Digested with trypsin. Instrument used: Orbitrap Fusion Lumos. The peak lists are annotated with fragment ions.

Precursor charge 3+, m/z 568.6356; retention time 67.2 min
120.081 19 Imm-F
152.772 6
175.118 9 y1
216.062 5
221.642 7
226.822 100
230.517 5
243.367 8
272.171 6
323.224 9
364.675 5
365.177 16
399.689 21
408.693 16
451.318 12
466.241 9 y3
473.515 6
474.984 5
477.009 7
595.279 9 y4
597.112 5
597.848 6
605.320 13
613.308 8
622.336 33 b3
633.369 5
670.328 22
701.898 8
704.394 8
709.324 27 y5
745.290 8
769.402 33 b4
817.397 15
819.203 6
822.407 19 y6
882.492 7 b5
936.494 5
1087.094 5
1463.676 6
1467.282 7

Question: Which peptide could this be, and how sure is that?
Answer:
1. [TMTpro]-TSEFLLNEYQR: 99%

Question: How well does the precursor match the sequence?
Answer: By calculation the m/z is 568.6356, which means an error of -0.1 ppm.